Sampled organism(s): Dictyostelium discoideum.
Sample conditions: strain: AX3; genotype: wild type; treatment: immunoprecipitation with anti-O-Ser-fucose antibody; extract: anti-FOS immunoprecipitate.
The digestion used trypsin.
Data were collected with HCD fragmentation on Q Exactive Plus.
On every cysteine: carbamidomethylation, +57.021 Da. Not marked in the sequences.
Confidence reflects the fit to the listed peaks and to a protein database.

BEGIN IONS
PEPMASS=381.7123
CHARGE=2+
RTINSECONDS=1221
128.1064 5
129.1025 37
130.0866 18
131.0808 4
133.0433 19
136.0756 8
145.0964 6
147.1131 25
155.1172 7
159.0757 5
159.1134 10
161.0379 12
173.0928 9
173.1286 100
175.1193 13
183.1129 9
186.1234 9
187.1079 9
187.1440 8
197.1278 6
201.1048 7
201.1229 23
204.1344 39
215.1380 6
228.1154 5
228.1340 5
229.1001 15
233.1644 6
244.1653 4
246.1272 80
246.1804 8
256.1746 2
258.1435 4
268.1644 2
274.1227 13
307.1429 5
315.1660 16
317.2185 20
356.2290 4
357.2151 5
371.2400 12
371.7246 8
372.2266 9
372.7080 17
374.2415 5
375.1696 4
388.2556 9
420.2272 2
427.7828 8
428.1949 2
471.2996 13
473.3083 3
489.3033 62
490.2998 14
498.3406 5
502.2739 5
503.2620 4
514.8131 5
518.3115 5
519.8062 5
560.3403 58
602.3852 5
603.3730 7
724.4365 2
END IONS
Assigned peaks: 147.1131 y1 | 204.1344 y2 | 317.2185 y3 | 388.2556 y4 | 489.3033 y5 | 602.3852 y6 | 274.1227 b2 | 375.1696 b3 | 129.1025 y1-H2O | 130.0866 y1-NH3 | 186.1234 y2-H2O | 187.1079 y2-NH3 | 428.1949 b4-H2O | 133.0433 a1 | 246.1272 a2 | 372.7080 precursor-H2O++
Peptide call: CITALGK (prob. 99%)
Formula: C32H59N9O10S; Share of listed intensity explained: 43%; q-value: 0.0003; Protein: Paxillin-B (paxB, Q8MML5); Position in protein: 406-412; Taxon: Dictyostelium discoideum; Measured neutral mass: 761.410 Da